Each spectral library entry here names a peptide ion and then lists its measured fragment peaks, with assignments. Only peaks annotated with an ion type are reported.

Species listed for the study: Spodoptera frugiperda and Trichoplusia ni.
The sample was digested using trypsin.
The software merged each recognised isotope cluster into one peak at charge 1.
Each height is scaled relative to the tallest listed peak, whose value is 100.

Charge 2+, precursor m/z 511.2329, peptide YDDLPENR
112.087:1.1 = imm. R-NH3, 136.076:100.0 = imm. Y, 158.092:1.4 = y1-NH3, 175.119:8.6 = y1, 199.108:1.6 = int. PE-CO,
227.102:3.3 = int. PE, 231.061:1.5 = int. DD, 251.103:16.6 = a2, 272.135:6.0 = y2-NH3, 279.098:18.2 = b2,
289.162:22.3 = y2, 341.145:2.0 = int. PEN, 376.113:1.5 = b3-H2O, 394.125:35.0 = b3, 418.208:3.2 = y3,
497.247:1.1 = y4-H2O, 498.231:10.2 = y4-NH3, 515.257:67.2 = y4, 611.315:1.9 = y5-NH3, 628.341:28.1 = y5,
726.347:1.3 = y6-NH3, 743.368:20.8 = y6, 858.395:14.6 = y7
Conf.: firm, 99%

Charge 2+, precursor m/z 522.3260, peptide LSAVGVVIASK
129.102:100.0 = y1-H2O, 130.086:5.0 = y1-NH3, 147.113:6.5 = y1, 173.129:6.9 = a2, 183.113:10.5 = b2-H2O,
201.123:6.0 = b2, 234.145:4.7 = y2, 254.149:10.8 = b3-H2O, 305.182:5.4 = y3, 418.266:4.8 = y4,
517.335:3.2 = y5, 673.427:7.9 = y7, 772.489:2.5 = y8
Conf.: firm, 99%

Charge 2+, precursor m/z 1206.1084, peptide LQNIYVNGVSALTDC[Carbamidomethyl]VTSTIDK
129.102:11.3 = y1-H2O, 136.076:24.1 = imm. Y, 147.113:9.7 = y1, 200.139:24.9 = int. NI-CO, 215.139:20.4 = int. LT,
225.123:14.0 = b2-NH3, 228.134:20.6 = int. NI, 242.150:81.1 = b2, 243.109:15.2 = int. QN, 262.138:23.0 = y2,
271.140:9.3 = int. VNG, 339.165:25.3 = b3-NH3, 356.193:100.0 = b3, 375.222:10.9 = y3, 391.198:27.5 = int. NIY,
441.282:21.9 = a4, 469.278:22.2 = b4, 476.271:9.6 = y4, 519.254:12.7 = int. QNIY, 563.303:19.8 = y5,
664.352:29.9 = y6, 923.449:21.3 = y8, 1038.478:14.2 = y9, 1139.524:26.1 = y10, 1252.612:11.4 = y11,
1323.649:16.1 = y12, 1410.681:47.0 = y13, 1566.775:16.3 = y15, 1680.808:29.6 = y16, 1779.883:17.7 = y17,
1942.937:10.3 = y18
Conf.: firm, 99%

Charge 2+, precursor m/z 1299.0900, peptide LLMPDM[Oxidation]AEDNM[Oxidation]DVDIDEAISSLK
129.103:18.9 = y1-H2O, 130.087:14.1 = y1-NH3, 147.113:32.8 = y1, 173.129:8.6 = int. IS-CO, 199.181:45.0 = a2,
201.123:11.5 = int. IS, 213.087:22.4 = int. PD, 227.175:69.1 = b2, 245.077:11.3 = int. ED, 260.197:18.6 = y2,
263.069:9.6 = int. DM[Oxidation], 316.115:12.7 = int. AED, 344.131:9.9 = int. MPD, 347.229:31.1 = y3, 360.122:52.7 = int. PDM[Oxidation],
431.159:30.5 = int. PDM[Oxidation]A, 434.261:100.0 = y4, 547.346:31.4 = y5, 560.202:34.3 = int. PDM[Oxidation]AE, 618.383:31.0 = y6,
675.227:21.7 = int. PDM[Oxidation]AED, 747.425:35.4 = y7, 862.452:45.2 = y8, 975.534:30.6 = y9, 1090.561:56.8 = y10,
1189.632:26.4 = y11, 1304.663:31.4 = y12, 1387.698:12.7 = y13-CH4SO, 1451.697:10.7 = y13, 1616.765:10.4 = y15-CH4SO,
1680.766:11.7 = y15, 1745.812:8.5 = y16-CH4SO, 2175.965:34.5 = y20-CH4SO, 2239.958:12.2 = y20
Conf.: firm, 98%